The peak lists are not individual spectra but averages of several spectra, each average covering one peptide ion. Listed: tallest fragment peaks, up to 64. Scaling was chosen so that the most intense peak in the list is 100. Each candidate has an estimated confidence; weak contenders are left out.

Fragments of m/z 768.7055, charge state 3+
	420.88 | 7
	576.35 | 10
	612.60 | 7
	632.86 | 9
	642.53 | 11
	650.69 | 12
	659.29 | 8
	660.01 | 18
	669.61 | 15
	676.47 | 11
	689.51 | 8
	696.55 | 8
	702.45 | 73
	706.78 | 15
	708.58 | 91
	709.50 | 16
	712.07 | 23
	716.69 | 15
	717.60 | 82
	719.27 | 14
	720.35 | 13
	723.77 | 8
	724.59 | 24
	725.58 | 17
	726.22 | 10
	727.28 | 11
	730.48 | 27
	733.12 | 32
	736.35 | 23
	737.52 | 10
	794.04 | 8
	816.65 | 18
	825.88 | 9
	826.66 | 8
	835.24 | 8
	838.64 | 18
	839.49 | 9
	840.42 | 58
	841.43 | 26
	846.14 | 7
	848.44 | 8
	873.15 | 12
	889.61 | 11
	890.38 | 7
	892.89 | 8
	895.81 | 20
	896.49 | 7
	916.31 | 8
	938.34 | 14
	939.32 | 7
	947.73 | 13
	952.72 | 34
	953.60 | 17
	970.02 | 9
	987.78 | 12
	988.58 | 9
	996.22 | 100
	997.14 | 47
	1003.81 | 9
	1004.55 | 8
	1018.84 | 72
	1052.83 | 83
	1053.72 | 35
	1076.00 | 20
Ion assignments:
996.22: y17^2+
708.58: y12^2+
1052.83: y18^2+
840.42: y7
952.72: y16^2+
733.12: b13^2+
841.43: y7 13C
736.35: prec-98^3+
895.81: b16^2+ or y15^2+
660.01: y11^2+
838.64: y14^2+ or b15^2+
889.61: b8
676.47: b12^2+
726.22: y6-17
420.88: y7^2+
Peptide call: SLISNNFIPDHLIPNNS(+79.97)NSK (about even, 50%) / SLISNNFIPDHLIPNNSNS(+79.97)K (about even, 45%)

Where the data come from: In terms of species, the sample is from Plasmodium falciparum. The technique used to fragment the peptides was CID. Fragment masses are of low resolution, good to about 0.5 m/z.